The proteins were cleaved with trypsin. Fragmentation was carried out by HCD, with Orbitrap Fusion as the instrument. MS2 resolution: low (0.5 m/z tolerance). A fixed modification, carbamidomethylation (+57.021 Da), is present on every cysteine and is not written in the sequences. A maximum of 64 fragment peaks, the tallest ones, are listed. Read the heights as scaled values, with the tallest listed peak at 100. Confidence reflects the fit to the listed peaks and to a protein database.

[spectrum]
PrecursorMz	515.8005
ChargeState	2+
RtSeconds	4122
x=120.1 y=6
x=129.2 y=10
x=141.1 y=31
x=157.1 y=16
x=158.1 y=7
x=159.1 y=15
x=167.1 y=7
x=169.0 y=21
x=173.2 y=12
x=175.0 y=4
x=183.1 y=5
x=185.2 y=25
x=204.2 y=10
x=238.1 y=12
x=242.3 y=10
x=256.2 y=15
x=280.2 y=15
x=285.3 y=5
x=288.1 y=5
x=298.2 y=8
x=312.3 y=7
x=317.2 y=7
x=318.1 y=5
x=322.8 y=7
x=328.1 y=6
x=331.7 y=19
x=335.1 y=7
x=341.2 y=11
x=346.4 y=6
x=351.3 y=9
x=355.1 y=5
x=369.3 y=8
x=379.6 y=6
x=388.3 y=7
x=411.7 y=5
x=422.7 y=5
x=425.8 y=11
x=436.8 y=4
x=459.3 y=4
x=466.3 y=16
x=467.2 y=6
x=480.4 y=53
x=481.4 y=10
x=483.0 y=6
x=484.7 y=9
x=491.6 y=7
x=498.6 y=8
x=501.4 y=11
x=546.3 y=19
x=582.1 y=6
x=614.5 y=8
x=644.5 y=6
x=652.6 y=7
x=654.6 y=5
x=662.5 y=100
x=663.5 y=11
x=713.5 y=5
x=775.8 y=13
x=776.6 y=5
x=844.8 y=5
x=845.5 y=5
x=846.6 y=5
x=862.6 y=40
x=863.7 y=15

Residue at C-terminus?
Lysine, K.

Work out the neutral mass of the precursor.
Applying (m/z − 1.00728) × 2 yields 1029.586 Da.

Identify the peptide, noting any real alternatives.
APSLPFTLGK, near certain

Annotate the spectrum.
ion	m/z
y6	662.5
y9++	480.4
y8	862.6
a2	141.1
b2	169.0
y6++	331.7
b5	466.3
b3	256.2
y8 isotope	863.7
y7	775.8
b3-H2O	238.1
y6 isotope	663.5
a4	341.2
y1-H2O	129.2
y2	204.2
b4-H2O	351.3
b4	369.3
y3	317.2
y6-H2O	644.5
b5 isotope	467.2
immonium F	120.1
y7 isotope	776.6
y8-NH3	845.5

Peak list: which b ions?
b2, b3, b4 and b5.